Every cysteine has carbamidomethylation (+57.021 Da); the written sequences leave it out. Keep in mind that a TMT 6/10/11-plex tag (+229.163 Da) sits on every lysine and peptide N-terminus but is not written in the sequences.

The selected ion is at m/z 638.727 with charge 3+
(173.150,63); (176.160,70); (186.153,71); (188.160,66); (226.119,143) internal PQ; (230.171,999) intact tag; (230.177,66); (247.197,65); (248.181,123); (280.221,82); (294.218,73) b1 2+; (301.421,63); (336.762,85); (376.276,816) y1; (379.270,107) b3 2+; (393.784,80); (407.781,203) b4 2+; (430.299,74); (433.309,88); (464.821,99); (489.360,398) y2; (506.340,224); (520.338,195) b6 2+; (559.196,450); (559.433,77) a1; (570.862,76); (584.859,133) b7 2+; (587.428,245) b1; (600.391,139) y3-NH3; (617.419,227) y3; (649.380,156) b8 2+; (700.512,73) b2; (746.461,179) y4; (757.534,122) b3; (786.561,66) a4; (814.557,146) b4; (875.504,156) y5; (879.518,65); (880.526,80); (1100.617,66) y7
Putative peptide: KLGGPQEEQIK (99%)
Elemental formula: C77[13C]12H151N18[15N]3O24 | Backbone bonds with an ion: 9 of 10 | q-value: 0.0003

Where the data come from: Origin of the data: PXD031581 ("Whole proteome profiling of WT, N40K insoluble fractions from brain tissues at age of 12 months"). The sample derives from Mus musculus. Recorded for this sample: run type: fraction series; material: hippocampus; time: 12 months of age; extract: RIPA-insoluble fraction (8 M urea, 2% SDS); tmt mix: wild type and N40K transgenic; fraction: 15. Digestion of the proteins employed trypsin. Fragment spectra were generated by HCD and measured on Q Exactive HF.